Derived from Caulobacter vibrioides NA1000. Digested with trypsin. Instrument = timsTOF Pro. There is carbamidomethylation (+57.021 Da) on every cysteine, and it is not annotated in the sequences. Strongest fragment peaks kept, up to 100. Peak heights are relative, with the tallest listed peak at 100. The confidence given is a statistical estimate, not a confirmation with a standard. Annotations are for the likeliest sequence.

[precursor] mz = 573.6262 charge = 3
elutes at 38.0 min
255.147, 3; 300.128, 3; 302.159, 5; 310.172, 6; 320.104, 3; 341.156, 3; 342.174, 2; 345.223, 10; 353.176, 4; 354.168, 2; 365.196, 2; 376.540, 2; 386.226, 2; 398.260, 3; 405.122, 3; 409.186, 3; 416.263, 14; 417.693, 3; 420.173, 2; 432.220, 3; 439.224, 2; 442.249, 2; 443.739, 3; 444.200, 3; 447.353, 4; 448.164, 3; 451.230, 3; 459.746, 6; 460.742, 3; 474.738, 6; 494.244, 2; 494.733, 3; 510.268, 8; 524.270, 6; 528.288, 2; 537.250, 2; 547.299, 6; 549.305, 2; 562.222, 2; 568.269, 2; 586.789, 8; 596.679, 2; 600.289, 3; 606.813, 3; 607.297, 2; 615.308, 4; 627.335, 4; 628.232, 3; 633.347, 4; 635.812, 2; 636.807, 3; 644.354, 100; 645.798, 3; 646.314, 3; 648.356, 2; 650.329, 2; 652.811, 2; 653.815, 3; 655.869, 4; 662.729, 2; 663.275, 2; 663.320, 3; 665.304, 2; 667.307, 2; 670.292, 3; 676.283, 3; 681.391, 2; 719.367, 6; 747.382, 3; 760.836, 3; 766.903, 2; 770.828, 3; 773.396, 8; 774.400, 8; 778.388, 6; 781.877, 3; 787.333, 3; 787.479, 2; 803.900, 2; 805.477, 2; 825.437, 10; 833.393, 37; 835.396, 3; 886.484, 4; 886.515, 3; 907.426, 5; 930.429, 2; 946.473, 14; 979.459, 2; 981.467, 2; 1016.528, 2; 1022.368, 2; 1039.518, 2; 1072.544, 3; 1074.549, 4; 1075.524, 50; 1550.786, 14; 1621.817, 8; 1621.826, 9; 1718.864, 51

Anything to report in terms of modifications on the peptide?
No, there is none to report.

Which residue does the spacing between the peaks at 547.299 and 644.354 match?
The separation is 97.055, consistent with proline (P) at residue mass 97.053.

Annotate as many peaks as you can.
ion	m/z
y(3)	345.223
y(4)	416.263
y(5)	547.299
y(6)	644.354
y(7)	773.396
y(8)	886.484
y(8)++	443.739
y(10)	1072.544
y(14)	1550.786
y(15)	1621.817
b(5)	510.268
b(8)	833.393
b(9)	946.473
b(10)	1075.524
b(11)++	586.789
y(6)-NH3	627.335
y(12)-NH3++	653.815
a(3)	255.147
parent	1718.864
int(INH)	365.196

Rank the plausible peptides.
PANINHGELEPMAIGR
Chance of being right: 99%

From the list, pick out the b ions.
b5, b8, b9, b10 and b11.

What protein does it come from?
Phosphomethylpyrimidine synthase (thiC, B8GX84), residues 195 to 210.